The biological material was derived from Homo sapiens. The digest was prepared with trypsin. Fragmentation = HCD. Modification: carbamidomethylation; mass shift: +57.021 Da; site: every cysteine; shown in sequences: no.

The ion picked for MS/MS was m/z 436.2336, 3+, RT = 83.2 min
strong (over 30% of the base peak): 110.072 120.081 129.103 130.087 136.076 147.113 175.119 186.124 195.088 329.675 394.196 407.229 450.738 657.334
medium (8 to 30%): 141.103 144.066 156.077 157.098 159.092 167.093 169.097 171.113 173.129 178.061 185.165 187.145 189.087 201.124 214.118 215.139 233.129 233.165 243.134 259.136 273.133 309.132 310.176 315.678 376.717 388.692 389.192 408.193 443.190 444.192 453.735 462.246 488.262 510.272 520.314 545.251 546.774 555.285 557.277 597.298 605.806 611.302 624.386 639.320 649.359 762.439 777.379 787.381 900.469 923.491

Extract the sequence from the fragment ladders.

Precursor: m/z 436.2336; charge: 3+; neutral mass: 1305.679 Da.

Series: y; read from: C-terminus; start: water plus a proton (19.018):
y1 147.113: +128.095 = K
y2 310.176: +163.063 = Y
y3 407.229: +97.053 = P
y4 520.314: +113.085 = L/I
y5 649.359: +129.045 = E
y6 762.439: +113.080 = L/I
The gap from the last y ion to the whole peptide (MH+) is 544.25, which corresponds to an unresolved gap

Start at 1.007 (a proton) and follow the b series from the N-terminus:
b2 195.088: +194.081 = tentatively G + H, order unknown
b3 309.132: +114.044 = N
b ion 787.381: +478.249 = an unresolved gap
b ion 900.469: +113.088 = L/I
Gap between the last b ion and the whole peptide (MH+, less water): 388.21 = an unresolved gap

From b 309.132, y 762.439 and the neutral mass: 236.12 = tentatively H + V, order unknown

From these steps alone: (194.081 Da)N(236.12 Da)LELPYK. L = Leu or Ile.

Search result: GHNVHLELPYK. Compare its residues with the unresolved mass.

194.081: GH, 194.080 by calculation
236.12: VH, 236.127 by calculation
The whole peptide comes to 1305.683 Da, against 1305.679 measured.

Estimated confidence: 99%
Ions assigned: H immonium (110.07), y1-H2O+ (129.10), y1-NH3+ (130.09), Y immonium (136.08), y1+ (147.11), a2+ (167.09), b2+ (195.09), b5++ (273.13), b3+ (309.13), y2+ (310.18), b6++ (329.68), b7++ (394.20), y3+ (407.23), b8++ (450.74), y4+ (520.31), y5+ (649.36), y6+ (762.44), b7+ (787.38), b8+ (900.47)